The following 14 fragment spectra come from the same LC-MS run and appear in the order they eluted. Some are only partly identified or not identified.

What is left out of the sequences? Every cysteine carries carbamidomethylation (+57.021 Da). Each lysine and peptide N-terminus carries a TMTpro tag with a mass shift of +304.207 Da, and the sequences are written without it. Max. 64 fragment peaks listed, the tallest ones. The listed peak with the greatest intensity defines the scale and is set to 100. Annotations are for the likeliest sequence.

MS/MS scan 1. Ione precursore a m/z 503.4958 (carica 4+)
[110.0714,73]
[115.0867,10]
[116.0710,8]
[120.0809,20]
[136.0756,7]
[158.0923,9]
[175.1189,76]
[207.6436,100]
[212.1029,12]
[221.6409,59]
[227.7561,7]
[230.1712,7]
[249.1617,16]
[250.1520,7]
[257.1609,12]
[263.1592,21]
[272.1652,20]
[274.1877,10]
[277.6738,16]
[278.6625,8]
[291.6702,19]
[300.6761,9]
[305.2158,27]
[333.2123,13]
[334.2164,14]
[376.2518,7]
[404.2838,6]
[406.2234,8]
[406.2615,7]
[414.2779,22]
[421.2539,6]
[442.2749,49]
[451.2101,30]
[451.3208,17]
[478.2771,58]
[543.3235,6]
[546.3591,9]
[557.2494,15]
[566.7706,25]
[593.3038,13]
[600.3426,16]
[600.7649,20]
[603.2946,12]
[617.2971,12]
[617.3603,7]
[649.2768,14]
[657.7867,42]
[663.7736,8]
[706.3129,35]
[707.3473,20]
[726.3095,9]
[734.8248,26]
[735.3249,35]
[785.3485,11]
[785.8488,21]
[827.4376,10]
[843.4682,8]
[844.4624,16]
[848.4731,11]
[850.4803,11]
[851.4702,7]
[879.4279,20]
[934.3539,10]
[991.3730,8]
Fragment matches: 175.1189 (y1 +R); 274.1877 (y2 +V); 421.2539 (y3 +F); 478.2771 (y4 +G); 593.3038 (y5 +D); 707.3473 (y6 +N); 879.4279 (y8 +TA); 557.2494 (y10(2+) +PD[Cation:Na]); 600.7649 (y11(2+) +S); 657.7867 (y12(2+) +N); 706.3129 (y13(2+) +P); 734.8248 (y14(2+) +G); 785.3485 (y15(2+) +T); 442.2749 (b1 +H); 221.6409 (b1(2+)); 543.3235 (b2 +T); 272.1652 (b2(2+)); 600.3426 (b3 +G); 300.6761 (b3(2+)); 406.2234 (b5(2+) +PN); 566.7706 (b8(2+) +SPD[Cation:Na]); 617.2971 (b9(2+) +T); 158.0923 (y1-NH3); 257.1609 (y2-NH3); 649.2768 (y12-NH3(2+)); 726.3095 (y14-NH3(2+)); 263.1592 (b2-H2O(2+)); 291.6702 (b3-H2O(2+)); 414.2779 (a1); 212.1029 (internal PN); 110.0714 (immonium H); 120.0809 (immonium F); 305.2158 (intact tag); 735.3249 (y14(2+)+i); 785.8488 (y15(2+)+i)
Candidates, best first:
- HTGPNSPDTANDGFVR + a sodium ion in place of a proton (+21.982 Da) (site open)	0.90

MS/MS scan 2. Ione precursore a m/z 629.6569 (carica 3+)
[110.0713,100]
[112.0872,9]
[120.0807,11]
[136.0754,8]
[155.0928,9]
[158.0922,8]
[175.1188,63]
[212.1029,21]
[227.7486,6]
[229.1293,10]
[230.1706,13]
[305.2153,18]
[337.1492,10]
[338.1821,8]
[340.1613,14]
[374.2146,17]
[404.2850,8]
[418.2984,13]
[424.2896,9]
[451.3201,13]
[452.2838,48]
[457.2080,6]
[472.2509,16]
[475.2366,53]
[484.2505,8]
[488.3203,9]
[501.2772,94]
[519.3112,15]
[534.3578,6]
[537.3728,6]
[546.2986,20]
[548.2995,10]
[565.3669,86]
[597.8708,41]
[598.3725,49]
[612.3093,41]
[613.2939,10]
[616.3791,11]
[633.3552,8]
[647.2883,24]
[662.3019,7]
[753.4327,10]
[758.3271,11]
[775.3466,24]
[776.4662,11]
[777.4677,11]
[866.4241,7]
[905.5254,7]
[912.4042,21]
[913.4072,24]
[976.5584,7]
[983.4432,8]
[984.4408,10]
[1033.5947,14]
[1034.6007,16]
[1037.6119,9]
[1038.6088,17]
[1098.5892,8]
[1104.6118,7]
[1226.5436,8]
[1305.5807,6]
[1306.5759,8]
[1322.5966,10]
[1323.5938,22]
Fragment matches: 175.1188 (y1 +R); 338.1821 (y2 +Y); 475.2366 (y3 +H); 647.2883 (y5 +GD); 775.3466 (y6 +Q); 912.4042 (y7 +H); 983.4432 (y8 +A); 1322.5966 (y11 +PNQ); 452.2838 (b1 +F); 565.3669 (b2 +L); 776.4662 (b4 +PN); 158.0922 (y1-NH3); 758.3271 (y6-NH3); 1305.5807 (y11-NH3); 548.2995 (b7-NH3(2+)); 424.2896 (a1); 537.3728 (a2); 212.1029 (internal PN); 340.1613 (internal PNQ); 110.0713 (immonium H); 112.0872 (immonium R-NH3); 120.0807 (immonium F); 136.0754 (immonium Y); 305.2153 (intact tag); 913.4072 (y7+i); 1306.5759 (y11-NH3+i)
Candidates, best first:
- FLPNQAHQGDHYR	0.99
Cleavages seen: 10 of 12
Source protein: Angiomotin (AMOT, Q4VCS5)

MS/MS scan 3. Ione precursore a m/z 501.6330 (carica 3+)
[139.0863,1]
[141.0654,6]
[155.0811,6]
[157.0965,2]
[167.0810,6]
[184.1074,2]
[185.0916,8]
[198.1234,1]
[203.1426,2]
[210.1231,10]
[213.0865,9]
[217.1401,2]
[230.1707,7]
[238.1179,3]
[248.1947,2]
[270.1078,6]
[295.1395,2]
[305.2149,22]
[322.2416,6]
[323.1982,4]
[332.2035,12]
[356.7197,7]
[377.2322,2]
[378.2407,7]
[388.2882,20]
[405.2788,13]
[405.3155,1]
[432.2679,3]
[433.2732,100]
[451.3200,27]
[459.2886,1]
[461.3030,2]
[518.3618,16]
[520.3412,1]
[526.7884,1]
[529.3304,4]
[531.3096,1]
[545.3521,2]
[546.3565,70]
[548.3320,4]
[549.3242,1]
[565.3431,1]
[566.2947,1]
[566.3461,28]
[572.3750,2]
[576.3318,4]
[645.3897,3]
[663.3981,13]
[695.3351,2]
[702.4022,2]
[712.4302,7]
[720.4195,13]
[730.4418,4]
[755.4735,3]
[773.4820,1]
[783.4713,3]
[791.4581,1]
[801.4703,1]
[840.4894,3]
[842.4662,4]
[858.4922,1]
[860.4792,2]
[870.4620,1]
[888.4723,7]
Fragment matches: 451.3200 (y1 +K); 566.3461 (y2 +D); 663.3981 (y3 +P); 332.2035 (y3(2+)); 720.4195 (y4 +G); 791.4581 (y5 +A); 860.4792 (y6 +S[Dehydrated]); 433.2732 (b1 +Q); 546.3565 (b2 +L); 712.4302 (b4 +PS[Dehydrated]); 783.4713 (b5 +A); 840.4894 (b6 +G); 548.3320 (y2-H2O); 549.3242 (y2-NH3); 645.3897 (y3-H2O); 323.1982 (y3-H2O(2+)); 842.4662 (y6-H2O); 529.3304 (b2-NH3); 405.2788 (a1); 518.3618 (a2); 755.4735 (a5); 139.0863 (internal PS[Dehydrated]-CO); 141.0654 (internal S[Dehydrated]A); 155.0811 (internal GP); 167.0810 (internal PS[Dehydrated]); 185.0916 (internal PD-CO); 213.0865 (internal PD); 238.1179 (internal PS[Dehydrated]A); 270.1078 (internal GPD); 295.1395 (internal PS[Dehydrated]AG); 305.2149 (intact tag)
Candidates, best first:
- QLPS[Dehydrated]AGPDK	0.90
Cleavages seen: 8 of 8
Source protein: Alpha-endosulfine (ENSA, O43768)

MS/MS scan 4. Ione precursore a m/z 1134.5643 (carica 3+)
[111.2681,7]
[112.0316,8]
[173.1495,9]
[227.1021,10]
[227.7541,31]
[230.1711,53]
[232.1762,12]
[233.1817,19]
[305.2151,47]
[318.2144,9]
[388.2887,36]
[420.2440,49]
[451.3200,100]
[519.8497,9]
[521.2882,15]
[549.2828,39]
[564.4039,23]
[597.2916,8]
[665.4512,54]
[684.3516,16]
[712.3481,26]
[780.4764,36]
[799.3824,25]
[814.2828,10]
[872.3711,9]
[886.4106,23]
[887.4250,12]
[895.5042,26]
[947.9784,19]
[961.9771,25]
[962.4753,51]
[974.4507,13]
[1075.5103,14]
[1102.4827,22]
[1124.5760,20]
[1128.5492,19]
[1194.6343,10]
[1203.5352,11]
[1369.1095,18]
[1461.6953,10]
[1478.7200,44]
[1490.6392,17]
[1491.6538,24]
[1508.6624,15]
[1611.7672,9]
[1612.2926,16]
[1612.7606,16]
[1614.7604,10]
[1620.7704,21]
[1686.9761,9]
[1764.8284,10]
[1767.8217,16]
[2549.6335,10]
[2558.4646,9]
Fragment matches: 451.3200 (y1 +K); 564.4039 (y2 +I); 665.4512 (y3 +T); 780.4764 (y4 +D); 895.5042 (y5 +D); 1124.5760 (y7 +ND); 1478.7200 (y10 +PEQ); 420.2440 (b1 +D); 549.2828 (b2 +E); 712.3481 (b3 +Y); 799.3824 (b4 +S); 886.4106 (b5 +S); 1102.4827 (b7 +SE); 1203.5352 (b8 +T); 1490.6392 (b11 +TGE); 961.9771 (b12(2+) +K); 1461.6953 (y10-NH3); 521.2882 (a2); 684.3516 (a3); 1128.5492 (p-NH3(3+)); 227.1021 (internal PE); 305.2151 (intact tag); 962.4753 (b12(2+)+i); 1491.6538 (b11+i)
Candidates, best first:
- DEYSSSETTGEKPEQNDDDTIK at M+1	0.99
Cleavages seen: 15 of 21
Source protein: Biorientation of chromosomes in cell division protein 1-like 1 (BOD1L1, Q8NFC6)

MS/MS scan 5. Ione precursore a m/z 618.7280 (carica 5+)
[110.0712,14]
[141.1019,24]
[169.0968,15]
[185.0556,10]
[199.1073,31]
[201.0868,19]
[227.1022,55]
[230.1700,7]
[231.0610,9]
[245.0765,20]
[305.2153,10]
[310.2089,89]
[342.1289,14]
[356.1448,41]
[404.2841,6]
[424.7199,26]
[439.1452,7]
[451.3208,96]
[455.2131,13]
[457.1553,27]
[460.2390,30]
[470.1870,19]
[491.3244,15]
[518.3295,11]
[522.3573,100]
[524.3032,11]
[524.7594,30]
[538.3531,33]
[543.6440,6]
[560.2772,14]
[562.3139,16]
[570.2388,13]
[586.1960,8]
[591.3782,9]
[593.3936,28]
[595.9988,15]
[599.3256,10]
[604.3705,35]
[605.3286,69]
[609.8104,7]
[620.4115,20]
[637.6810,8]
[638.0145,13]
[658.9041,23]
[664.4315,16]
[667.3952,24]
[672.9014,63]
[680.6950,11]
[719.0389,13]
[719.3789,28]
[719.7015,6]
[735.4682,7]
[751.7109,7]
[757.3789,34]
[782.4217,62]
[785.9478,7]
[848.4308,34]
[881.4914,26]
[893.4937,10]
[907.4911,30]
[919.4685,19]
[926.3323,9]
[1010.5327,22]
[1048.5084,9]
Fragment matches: 451.3208 (y1 +K); 522.3573 (y2 +A); 310.2089 (y3(2+) +P); 491.3244 (b3(2+) +MKL); 604.3705 (b5(2+) +PE); 672.9014 (b6(2+) +H); 785.9478 (b8(2+) +PE); 524.3032 (b8(3+)); 562.3139 (b10(3+) +GG); 907.4911 (b11(2+) +E); 605.3286 (b11(3+)); 637.6810 (b12(3+) +P); 680.6950 (b13(3+) +E); 719.0389 (b14(3+) +D); 757.3789 (b15(3+) +D); 141.1019 (internal AP-CO); 169.0968 (internal AP); 199.1073 (internal PE-CO); 201.0868 (internal EA); 227.1022 (internal PE); 231.0610 (internal DD); 245.0765 (internal ED); 342.1289 (internal PED); 356.1448 (internal EPE); 457.1553 (internal PEDD); 470.1870 (internal PEGGE); 586.1960 (internal PEDDE); 110.0712 (immonium H); 305.2153 (intact tag); 638.0145 (b12(3+)+i); 719.3789 (b14(3+)+i)
Candidates, best first:
- MKLPEHPEGGEPEDDEAPAK at M+1	0.99
Cleavages seen: 13 of 19
Source protein: Cell growth-regulating nucleolar protein (LYAR, Q9NX58)

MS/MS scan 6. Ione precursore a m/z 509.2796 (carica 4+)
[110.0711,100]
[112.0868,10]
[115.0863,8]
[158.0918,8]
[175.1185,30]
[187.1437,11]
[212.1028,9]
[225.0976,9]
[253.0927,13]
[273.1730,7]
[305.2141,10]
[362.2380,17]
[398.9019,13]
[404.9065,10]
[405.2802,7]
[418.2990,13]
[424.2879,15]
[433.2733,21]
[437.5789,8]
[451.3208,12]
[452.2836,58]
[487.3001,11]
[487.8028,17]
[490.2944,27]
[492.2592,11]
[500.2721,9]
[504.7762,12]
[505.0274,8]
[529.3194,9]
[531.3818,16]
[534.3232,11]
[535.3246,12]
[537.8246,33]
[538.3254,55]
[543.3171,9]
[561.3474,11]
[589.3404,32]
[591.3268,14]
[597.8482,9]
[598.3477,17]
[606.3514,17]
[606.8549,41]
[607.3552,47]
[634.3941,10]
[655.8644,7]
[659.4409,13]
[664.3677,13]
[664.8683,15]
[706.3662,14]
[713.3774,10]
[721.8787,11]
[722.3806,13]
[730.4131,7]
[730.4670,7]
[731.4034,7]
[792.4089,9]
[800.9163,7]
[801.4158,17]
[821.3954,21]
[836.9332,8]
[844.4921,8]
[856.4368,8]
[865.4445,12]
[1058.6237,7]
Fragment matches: 175.1185 (y1 +R); 492.2592 (y4 +MVS); 591.3268 (y5 +V); 487.3001 (y8(2+) +LIR); 537.8246 (y9(2+) +T); 606.3514 (y10(2+) +H); 362.2380 (b1 +G); 433.2733 (b2 +A); 490.2944 (b3 +G); 706.3662 (b5 +TD); 821.3954 (b6 +D); 158.0918 (y1-NH3); 597.8482 (y10-NH3(2+)); 405.2802 (a2); 110.0711 (immonium H); 112.0868 (immonium R-NH3); 305.2141 (intact tag); 487.8028 (y8(2+)+i); 538.3254 (y9(2+)+i); 598.3477 (y10-NH3(2+)+i); 606.8549 (y10(2+)+i); 607.3552 (y10(2+)+2i)
Candidates, best first:
- GAGTDDHTLIRVMVSR at M+2	0.99
Cleavages seen: 10 of 15
Source protein: Annexin A5 (ANXA5, P08758)

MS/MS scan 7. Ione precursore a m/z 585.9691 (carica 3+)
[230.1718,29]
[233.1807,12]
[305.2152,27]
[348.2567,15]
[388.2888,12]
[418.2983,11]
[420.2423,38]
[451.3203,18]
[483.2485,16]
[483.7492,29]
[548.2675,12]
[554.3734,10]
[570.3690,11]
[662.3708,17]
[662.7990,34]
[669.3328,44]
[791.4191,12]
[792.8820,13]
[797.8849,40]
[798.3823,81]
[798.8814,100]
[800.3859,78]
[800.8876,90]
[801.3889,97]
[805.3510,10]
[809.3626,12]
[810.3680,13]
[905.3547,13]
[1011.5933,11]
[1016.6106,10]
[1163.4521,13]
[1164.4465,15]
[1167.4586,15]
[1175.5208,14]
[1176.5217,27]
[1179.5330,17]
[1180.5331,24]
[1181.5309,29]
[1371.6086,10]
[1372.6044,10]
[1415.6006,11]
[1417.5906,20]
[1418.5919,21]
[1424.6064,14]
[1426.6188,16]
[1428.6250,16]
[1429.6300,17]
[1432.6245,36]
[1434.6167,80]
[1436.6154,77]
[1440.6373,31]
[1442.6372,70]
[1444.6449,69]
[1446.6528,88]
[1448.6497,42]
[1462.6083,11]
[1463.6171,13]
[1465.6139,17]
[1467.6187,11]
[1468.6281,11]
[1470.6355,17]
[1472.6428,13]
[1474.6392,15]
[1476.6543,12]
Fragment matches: none made
Candidates, best first: no confident match

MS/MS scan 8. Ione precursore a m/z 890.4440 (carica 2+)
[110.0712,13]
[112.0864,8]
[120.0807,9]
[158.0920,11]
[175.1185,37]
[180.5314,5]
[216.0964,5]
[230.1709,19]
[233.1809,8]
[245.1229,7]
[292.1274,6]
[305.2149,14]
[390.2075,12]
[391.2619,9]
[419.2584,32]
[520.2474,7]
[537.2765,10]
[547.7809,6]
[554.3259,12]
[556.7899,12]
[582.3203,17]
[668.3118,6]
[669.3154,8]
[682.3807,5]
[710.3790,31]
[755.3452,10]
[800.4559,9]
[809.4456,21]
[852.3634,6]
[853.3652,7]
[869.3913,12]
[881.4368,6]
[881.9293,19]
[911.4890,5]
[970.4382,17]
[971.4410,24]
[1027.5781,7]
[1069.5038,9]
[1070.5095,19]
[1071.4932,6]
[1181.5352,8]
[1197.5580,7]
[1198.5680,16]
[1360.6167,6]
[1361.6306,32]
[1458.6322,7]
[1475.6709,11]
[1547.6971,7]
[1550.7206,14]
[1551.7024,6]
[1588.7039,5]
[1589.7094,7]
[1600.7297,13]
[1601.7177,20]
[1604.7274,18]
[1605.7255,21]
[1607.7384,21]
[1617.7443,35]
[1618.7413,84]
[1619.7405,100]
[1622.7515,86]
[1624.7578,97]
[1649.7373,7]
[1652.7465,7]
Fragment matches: 175.1185 (y1 +R); 390.2075 (y4 +GAS); 537.2765 (y5 +F); 668.3118 (y6 +M); 755.3452 (y7 +S); 869.3913 (y8 +N); 970.4382 (y9 +T); 1069.5038 (y10 +V); 1197.5580 (y11 +Q); 1360.6167 (y12 +Y); 419.2584 (b1 +N); 582.3203 (b2 +Y); 710.3790 (b3 +Q); 809.4456 (b4 +V); 158.0920 (y1-NH3); 245.1229 (y2-NH3); 520.2474 (y5-NH3); 852.3634 (y8-NH3); 391.2619 (a1); 554.3259 (a2); 682.3807 (a3); 881.4368 (p-NH3(2+)); 216.0964 (internal GAS); 112.0864 (immonium R-NH3); 120.0807 (immonium F); 305.2149 (intact tag); 669.3154 (y6+i); 853.3652 (y8-NH3+i); 971.4410 (y9+i); 1070.5095 (y10+i); 1198.5680 (y11+i); 1361.6306 (y12+i)
Candidates, best first:
- NYQVTNSMFGASR at M+1	0.99
Cleavages seen: 10 of 12
Source protein: CCR4-NOT transcription complex subunit 2 (CNOT2, Q9NZN8)

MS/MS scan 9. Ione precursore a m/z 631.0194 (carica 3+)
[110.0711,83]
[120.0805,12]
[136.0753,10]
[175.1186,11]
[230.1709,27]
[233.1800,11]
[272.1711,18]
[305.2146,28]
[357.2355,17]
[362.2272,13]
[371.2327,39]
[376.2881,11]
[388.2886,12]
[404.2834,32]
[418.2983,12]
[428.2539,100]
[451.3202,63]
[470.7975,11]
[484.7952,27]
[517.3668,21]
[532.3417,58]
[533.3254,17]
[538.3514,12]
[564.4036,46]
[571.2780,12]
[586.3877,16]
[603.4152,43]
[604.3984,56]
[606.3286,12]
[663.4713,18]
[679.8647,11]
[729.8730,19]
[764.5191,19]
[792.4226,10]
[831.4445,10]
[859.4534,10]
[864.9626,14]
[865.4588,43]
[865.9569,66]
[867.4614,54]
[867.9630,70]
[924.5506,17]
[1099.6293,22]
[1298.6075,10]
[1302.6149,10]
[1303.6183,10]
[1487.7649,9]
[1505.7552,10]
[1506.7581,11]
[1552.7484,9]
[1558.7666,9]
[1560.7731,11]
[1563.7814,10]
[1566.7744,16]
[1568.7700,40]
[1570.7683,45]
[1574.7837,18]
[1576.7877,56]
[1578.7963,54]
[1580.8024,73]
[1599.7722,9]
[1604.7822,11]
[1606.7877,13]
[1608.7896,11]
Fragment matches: 451.3202 (y1 +K); 538.3514 (y2 +S); 1099.6293 (y7); 679.8647 (y9(2+) +MQ); 1487.7649 (y10 +E); 404.2834 (b1 +V); 533.3254 (b2 +E); 792.4226 (b4 +MQ); 376.2881 (a1); 305.2146 (intact tag)
Candidates, best first:
- VEMQPTELVSK, carrying a sodium ion in place of a proton (+21.982 Da) at an undetermined site	0.40

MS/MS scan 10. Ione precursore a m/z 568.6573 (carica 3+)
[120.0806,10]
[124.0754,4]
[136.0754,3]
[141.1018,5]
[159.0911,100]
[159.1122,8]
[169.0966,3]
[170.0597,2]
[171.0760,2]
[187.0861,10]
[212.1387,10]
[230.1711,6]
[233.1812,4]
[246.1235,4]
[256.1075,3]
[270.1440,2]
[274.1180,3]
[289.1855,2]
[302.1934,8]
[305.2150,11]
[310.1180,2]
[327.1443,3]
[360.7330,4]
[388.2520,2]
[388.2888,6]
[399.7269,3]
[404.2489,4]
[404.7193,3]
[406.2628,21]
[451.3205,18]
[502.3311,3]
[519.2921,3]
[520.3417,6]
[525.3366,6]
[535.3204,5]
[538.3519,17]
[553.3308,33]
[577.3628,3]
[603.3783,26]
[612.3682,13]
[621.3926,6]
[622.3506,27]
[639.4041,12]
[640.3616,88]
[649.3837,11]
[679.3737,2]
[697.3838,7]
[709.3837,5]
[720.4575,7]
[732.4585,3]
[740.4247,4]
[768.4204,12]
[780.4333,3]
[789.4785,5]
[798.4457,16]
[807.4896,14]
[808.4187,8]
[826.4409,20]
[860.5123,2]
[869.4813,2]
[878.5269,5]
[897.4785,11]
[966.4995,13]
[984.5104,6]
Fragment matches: 451.3205 (y1 +K); 538.3519 (y2 +S); 621.3926 (y3 +T[Dehydrated]); 720.4575 (y4 +V); 360.7330 (y4(2+)); 807.4896 (y5 +S); 404.2489 (y5(2+)); 878.5269 (y6 +A); 406.2628 (b1 +T); 553.3308 (b2 +F); 640.3616 (b3 +S); 826.4409 (b4 +W); 897.4785 (b5 +A); 984.5104 (b6 +S); 520.3417 (y2-H2O); 603.3783 (y3-H2O); 302.1934 (y3-H2O(2+)); 789.4785 (y5-H2O); 860.5123 (y6-H2O); 535.3204 (b2-H2O); 622.3506 (b3-H2O); 966.4995 (b6-H2O); 525.3366 (a2); 612.3682 (a3); 798.4457 (a4); 869.4813 (a5); 171.0760 (internal T[Dehydrated]S); 246.1235 (internal SW-CO); 256.1075 (internal SW-H2O); 270.1440 (internal SVT[Dehydrated]); 274.1180 (internal SW); 120.0806 (immonium F); 159.0911 (immonium W); 305.2150 (intact tag)
Candidates, best first:
- TFSWASVT[Dehydrated]SK	0.65
- TFSWASVTS[Dehydrated]K	0.20
The site of the modification is ambiguous.
Source protein: Ras GTPase-activating protein-binding protein 1 (G3BP1, Q13283)

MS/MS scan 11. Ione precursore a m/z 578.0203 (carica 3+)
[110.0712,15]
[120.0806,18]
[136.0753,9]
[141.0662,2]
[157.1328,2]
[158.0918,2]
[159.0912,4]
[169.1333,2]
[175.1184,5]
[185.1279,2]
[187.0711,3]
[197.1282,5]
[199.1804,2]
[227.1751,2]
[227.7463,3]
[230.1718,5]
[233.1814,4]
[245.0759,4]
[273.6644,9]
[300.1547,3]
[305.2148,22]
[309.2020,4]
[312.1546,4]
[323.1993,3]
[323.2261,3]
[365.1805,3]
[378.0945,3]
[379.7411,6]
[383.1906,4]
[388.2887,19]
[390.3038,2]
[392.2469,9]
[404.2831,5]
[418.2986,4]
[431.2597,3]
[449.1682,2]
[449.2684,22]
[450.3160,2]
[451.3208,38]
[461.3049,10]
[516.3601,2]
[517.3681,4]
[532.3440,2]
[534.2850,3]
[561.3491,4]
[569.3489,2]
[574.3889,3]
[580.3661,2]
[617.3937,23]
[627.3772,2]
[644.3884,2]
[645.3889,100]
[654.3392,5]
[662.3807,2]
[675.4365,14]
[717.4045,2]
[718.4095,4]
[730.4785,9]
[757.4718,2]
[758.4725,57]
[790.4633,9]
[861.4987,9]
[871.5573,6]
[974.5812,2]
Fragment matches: 451.3208 (y1 +K); 675.4365 (y3 +E[Dehydrated]I); 790.4633 (y4 +D); 861.4987 (y5 +A); 974.5812 (y6 +L); 392.2469 (b1 +S); 449.2684 (b2 +G); 645.3889 (b4 +PV); 758.4725 (b5 +I); 871.5573 (b6 +L); 627.3772 (b4-H2O); 617.3937 (a4); 730.4785 (a5); 157.1328 (internal LA-CO); 169.1333 (internal PV-CO); 185.1279 (internal LA); 187.0711 (internal AD); 197.1282 (internal PV); 199.1804 (internal IL-CO); 227.1751 (internal IL); 300.1547 (internal LAD); 305.2148 (intact tag)
Candidates, best first:
- SGPVILADE[Dehydrated]IK	0.75
- SGPVILAD[Dehydrated]EIK	0.10
The site of the modification is ambiguous.
Source protein: Arfaptin-1 (ARFIP1, P53367)

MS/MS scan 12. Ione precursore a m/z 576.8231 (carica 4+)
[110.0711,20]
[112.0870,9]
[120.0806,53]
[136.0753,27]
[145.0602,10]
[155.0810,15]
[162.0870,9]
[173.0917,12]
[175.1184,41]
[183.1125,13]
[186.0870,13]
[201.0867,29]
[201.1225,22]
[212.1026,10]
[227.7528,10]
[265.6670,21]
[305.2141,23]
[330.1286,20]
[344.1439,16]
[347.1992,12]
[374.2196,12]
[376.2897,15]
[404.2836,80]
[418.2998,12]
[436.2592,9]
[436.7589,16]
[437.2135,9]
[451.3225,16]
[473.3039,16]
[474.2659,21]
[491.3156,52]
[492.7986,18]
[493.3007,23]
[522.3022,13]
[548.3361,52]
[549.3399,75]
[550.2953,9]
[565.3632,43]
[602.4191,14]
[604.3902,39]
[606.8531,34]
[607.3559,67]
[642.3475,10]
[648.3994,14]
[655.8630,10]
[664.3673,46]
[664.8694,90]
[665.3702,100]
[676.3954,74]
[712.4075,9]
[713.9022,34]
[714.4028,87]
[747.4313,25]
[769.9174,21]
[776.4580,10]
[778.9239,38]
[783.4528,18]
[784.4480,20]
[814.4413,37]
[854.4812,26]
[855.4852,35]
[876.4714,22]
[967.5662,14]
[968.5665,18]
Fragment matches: 175.1184 (y1 +R); 474.2659 (y4 +PTT); 436.2592 (y8(2+)); 492.7986 (y9(2+) +L); 549.3399 (y10(2+) +I); 606.8531 (y11(2+) +D); 664.3673 (y12(2+) +D); 713.9022 (y13(2+) +V); 404.2836 (b1 +V); 491.3156 (b2 +S); 548.3361 (b3 +G); 676.3954 (b4 +Q); 747.4313 (b5 +A); 876.4714 (b6 +E); 712.4075 (y6-NH3); 783.4528 (y7-NH3); 854.4812 (y8-NH3); 967.5662 (y9-NH3); 655.8630 (y12-NH3(2+)); 769.9174 (y14-NH3(2+)); 473.3039 (b2-H2O); 376.2897 (a1); 648.3994 (a4); 330.1286 (internal VDD); 344.1439 (internal EVD); 112.0870 (immonium R-NH3); 305.2141 (intact tag); 436.7589 (y8(2+)+i); 493.3007 (y9(2+)+i); 607.3559 (y11(2+)+i); 664.8694 (y12(2+)+i); 665.3702 (y12(2+)+2i); 714.4028 (y13(2+)+i); 855.4852 (y8-NH3+i); 968.5665 (y9-NH3+i)
Candidates, best first:
- VSGQAEVDDILAAVRPTTR at M+2	0.99
Cleavages seen: 13 of 18
Source protein: Selenocysteine lyase (SCLY, Q96I15)

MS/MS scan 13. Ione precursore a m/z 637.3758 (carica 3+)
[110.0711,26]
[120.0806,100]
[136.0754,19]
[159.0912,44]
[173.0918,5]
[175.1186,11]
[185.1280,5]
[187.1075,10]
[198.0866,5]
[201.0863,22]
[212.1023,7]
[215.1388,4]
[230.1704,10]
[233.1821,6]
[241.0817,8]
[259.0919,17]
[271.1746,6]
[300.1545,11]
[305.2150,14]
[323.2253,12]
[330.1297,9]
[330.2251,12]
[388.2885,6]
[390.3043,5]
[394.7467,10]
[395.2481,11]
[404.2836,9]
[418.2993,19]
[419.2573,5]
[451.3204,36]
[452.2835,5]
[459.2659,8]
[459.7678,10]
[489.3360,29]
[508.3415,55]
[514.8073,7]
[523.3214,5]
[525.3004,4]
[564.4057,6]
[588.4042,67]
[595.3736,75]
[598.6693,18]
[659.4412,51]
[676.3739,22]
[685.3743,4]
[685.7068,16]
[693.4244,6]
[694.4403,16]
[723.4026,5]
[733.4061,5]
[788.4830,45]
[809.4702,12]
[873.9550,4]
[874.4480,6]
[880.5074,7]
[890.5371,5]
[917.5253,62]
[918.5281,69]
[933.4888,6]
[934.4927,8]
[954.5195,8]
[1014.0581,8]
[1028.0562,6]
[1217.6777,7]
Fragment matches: 451.3204 (y1 +K); 508.3415 (y2 +G); 595.3736 (y3 +S); 694.4403 (y4 +V); 809.4702 (y5 +D); 880.5074 (y6 +A); 418.2993 (b1 +L); 489.3360 (b2 +A); 588.4042 (b3 +V); 659.4412 (b4 +A); 788.4830 (b5 +E); 917.5253 (b6 +E); 390.3043 (a1); 173.0918 (internal AE-CO); 185.1280 (internal LA); 187.1075 (internal VS); 201.0863 (internal AE); 241.0817 (internal EE-H2O); 259.0919 (internal EE); 300.1545 (internal VAE); 330.1297 (internal AEE); 305.2150 (intact tag); 918.5281 (b6+i)
Candidates, best first:
- LAVAEELADVSGK	0.99
Cleavages seen: 12 of 12
Source protein: Retinol dehydrogenase 13 (RDH13, Q8NBN7)

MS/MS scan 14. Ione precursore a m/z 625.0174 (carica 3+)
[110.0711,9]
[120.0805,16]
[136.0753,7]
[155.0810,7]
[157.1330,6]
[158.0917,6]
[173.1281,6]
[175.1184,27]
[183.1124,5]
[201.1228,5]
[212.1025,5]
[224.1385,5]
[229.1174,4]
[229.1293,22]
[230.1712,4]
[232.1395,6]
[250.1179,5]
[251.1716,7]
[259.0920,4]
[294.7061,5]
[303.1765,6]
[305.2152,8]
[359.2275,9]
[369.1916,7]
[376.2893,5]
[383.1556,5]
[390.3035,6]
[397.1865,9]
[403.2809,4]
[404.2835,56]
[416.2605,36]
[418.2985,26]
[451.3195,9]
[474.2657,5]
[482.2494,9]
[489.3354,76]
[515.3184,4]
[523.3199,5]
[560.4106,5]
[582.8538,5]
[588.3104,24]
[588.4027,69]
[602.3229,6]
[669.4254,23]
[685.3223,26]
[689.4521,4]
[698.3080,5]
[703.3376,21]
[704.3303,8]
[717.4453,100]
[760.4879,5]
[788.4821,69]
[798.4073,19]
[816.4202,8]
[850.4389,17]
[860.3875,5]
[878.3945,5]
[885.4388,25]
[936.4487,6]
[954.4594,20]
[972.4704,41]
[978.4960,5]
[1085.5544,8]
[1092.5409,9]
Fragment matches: none made
Candidates, best first: unassigned

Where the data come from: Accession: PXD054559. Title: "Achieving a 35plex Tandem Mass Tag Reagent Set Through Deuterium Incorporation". Derived from Homo sapiens. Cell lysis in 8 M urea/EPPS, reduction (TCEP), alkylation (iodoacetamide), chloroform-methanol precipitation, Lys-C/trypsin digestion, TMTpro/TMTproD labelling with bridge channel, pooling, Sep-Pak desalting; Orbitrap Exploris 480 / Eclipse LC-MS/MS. Conditions of this sample: material: cells. The peptides result from digestion with trypsin. Fragmented by HCD.